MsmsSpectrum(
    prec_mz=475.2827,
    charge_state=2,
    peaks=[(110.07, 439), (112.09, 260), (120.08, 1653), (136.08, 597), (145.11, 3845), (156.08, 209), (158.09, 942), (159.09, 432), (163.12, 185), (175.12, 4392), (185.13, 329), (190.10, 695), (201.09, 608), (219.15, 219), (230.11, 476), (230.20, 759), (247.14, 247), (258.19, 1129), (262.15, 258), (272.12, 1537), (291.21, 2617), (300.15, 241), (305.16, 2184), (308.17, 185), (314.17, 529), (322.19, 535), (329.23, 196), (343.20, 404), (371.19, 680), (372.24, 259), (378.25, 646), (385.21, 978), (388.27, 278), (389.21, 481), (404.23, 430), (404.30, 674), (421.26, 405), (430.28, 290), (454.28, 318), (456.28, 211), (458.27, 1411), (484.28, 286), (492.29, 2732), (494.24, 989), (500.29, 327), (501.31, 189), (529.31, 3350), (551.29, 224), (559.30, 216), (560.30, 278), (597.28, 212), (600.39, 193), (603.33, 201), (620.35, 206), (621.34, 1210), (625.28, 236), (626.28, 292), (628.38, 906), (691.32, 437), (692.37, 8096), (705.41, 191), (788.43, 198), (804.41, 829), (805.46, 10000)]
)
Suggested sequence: (itraq4)-IAEAVFR
Conf.: confident
Runners-up: none close
Formula: C41[13C]3H72N11[15N]O11
Monoisotopic mass: 948.5515 Da
Precursor mass error: -0.6 ppm
Share of listed intensity explained: 60%
Source protein: Low molecular weight phosphotyrosine protein phosphatase (Acp1, Q9D358)
Specificity: one end was not made by the enzyme
Order not fixed by the main ion series: none
Identified fragments: 175.12 y_1 | 322.19 y_2 | 421.26 y_3 | 492.29 y_4 | 621.34 y_5 | 692.37 y_6 | 258.19 b_1 | 329.23 b_2 | 458.27 b_3 | 529.31 b_4 | 628.38 b_5 | 158.09 y_1-NH3 | 305.16 y_2-NH3 | 404.23 y_3-NH3 | 603.33 y_5-H2O | 230.20 a_1 | 430.28 a_3 | 501.31 a_4 | 600.39 a_5 | 201.09 int(AE) | 219.15 int(VF-CO) | 247.14 int(VF) | 272.12 int(AEA) | 300.15 int(EAV) | 371.19 int(AEAV) | 112.09 Imm-R-NH3 | 120.08 Imm-F | 145.11 tag ion

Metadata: This sample is of Mus musculus origin. Conditions of this sample: material: sperm; itraq mix: Cmtm4 knockout and wild type. Digestion enzyme: trypsin. Data acquired on Q Exactive.